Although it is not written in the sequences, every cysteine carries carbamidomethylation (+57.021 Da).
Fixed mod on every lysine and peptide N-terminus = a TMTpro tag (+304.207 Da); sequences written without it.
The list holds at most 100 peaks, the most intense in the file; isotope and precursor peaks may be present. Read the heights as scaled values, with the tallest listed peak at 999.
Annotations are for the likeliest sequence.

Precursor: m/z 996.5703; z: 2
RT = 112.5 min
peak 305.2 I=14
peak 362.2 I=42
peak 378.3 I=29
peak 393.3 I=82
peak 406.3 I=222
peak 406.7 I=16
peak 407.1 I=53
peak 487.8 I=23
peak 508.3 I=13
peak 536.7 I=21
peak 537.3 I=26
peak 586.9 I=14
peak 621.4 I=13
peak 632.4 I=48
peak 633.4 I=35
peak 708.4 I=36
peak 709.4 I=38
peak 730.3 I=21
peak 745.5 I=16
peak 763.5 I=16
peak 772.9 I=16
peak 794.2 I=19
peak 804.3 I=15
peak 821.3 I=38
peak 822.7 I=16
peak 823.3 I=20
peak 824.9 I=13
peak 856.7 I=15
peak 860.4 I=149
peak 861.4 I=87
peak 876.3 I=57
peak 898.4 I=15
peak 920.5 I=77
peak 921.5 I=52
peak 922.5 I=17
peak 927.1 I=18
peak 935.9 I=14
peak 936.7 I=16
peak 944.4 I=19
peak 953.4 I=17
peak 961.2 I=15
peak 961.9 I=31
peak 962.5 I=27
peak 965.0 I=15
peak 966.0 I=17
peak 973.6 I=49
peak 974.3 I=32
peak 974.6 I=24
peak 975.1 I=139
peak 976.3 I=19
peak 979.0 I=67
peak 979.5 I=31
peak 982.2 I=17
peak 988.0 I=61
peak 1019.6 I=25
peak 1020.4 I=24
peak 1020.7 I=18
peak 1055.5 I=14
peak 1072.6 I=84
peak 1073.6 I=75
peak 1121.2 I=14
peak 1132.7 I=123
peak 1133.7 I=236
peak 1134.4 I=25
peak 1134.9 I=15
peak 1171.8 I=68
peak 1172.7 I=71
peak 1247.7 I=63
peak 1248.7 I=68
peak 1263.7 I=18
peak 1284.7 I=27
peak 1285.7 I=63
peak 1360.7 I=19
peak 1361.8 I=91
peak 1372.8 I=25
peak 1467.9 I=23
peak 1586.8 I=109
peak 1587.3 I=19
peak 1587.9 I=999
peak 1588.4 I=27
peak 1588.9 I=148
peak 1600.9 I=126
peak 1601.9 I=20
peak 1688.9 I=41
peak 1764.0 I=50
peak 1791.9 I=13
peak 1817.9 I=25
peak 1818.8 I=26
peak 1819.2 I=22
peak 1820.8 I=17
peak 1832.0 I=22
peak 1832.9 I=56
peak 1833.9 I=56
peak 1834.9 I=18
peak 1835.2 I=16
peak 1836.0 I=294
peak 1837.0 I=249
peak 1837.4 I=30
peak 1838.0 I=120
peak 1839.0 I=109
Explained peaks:
  378.3 a1
  393.3 y3
  406.3 b1
  632.4 b3
  708.4 y6
  860.4 b5
  861.4 b5 13C
  920.5 y8
  921.5 y8 13C
  973.6 b6
  1019.6 y9
  1072.6 b7
  1132.7 y10
  1171.8 b8
  1247.7 y11
  1284.7 b9
  1586.8 y14
  1817.9 b14
  1818.8 b14 13C
Proposed peptide: TPELDLVVLSLDAFR
Confidence: 99%
Modifications: only the fixed ones
Elemental formula: C85[13C]7H151N19[15N]2O27
Theoretical neutral mass: 1991.1264 Da
Mass error: -0.2 ppm
Cleavages seen: 10 of 14
Source protein: Polymerase nucleotidyl transferase domain-containing protein (KY5_4163, A0A291QBU9)
Protein positions: 65-79
Species: Streptomyces formicae
Residues whose order the peaks leave open: P2-E3, S10-D12, A13-F14

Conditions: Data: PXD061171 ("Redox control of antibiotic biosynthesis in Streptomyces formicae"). Origin (species): Streptomyces formicae. Recorded for this sample: material: whole-cell biomass; medium: SFM agar; time: 5 days growth. Digestion was done with trypsin. Fragmentation by CID; spectra measured on Orbitrap Eclipse. The fragment scans are low resolution (about ±0.5 m/z).